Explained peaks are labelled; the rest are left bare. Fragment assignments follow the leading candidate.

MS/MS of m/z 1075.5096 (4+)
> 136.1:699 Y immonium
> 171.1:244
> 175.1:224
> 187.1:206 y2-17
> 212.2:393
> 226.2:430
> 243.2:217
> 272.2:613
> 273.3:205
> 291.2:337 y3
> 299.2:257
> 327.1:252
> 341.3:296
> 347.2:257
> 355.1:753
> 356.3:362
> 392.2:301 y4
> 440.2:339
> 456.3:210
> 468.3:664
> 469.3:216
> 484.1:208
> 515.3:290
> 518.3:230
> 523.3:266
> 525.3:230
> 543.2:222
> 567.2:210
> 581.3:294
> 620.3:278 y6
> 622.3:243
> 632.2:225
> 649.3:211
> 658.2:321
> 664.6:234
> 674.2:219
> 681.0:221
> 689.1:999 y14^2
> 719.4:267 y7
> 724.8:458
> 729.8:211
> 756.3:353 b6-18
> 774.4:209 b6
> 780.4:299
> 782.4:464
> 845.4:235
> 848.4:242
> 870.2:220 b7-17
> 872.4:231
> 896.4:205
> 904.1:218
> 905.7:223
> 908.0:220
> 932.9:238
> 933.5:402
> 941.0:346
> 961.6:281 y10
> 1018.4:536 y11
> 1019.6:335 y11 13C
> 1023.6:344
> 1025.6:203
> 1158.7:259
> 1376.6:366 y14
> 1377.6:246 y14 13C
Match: M(ox)TNTYM(ox)LAGQSTPQEIIESVEYGIYAPNFGGGQVDITSGK
Confidence: 90%
Mods: oxidation on M1 and oxidation on M6 | Chemical formula: C187H288N46O66S2 | Calculated monoisotopic mass: 4298.0035 Da | Mass error: +1.3 ppm | Cleavages seen: 8 of 39 | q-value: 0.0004 | Observed mass: 4298.009 Da

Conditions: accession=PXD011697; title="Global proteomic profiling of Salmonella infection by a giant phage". Sample origin: Salmonella phage SPN3US. Sample details: material: cells; medium: M9CA medium with glucose. Proteolysis: trypsin. MS used: Orbitrap Fusion Lumos. Fragment masses are of low resolution, good to about 0.5 m/z.